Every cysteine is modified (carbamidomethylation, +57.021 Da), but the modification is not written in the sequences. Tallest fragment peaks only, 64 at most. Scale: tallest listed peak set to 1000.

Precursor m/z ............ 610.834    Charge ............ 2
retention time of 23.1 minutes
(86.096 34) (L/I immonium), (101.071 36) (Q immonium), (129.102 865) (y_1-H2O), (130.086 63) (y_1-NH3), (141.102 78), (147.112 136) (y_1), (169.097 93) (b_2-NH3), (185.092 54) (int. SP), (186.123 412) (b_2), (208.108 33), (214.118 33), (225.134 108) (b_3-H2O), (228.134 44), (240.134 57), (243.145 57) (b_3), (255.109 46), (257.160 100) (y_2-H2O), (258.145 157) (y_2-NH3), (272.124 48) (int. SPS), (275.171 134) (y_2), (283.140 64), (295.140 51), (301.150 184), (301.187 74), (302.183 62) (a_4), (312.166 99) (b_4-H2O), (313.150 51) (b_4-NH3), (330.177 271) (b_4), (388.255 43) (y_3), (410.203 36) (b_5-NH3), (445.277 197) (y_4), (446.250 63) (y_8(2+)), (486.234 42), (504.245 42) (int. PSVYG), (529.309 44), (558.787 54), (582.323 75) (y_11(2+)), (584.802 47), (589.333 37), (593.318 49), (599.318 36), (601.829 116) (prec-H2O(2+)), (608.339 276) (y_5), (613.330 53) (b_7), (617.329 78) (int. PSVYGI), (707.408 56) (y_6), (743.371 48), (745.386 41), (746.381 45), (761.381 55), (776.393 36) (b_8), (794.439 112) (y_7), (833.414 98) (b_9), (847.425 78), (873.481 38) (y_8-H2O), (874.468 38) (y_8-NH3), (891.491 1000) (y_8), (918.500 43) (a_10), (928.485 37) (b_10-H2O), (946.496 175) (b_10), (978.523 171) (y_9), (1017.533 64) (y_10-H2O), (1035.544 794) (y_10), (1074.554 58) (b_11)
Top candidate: GKGSPSVYGIQK (almost certain, 99%)
PTMs: none; Calculated mass: 1219.6561 Da; Share of listed intensity explained: 84%; Backbone bonds with an ion: 11 of 11; Precursor neutral mass: 1219.653 Da

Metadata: Sampled organism(s): Prevotella intermedia ATCC 25611 = DSM 20706. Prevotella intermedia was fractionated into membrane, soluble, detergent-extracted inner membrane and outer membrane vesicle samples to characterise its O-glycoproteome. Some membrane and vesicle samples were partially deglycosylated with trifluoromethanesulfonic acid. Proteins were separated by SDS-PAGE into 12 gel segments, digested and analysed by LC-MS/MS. Recorded for this sample: strain: ATCC 25611. The digestion used trypsin. Data were collected on Orbitrap Fusion Lumos.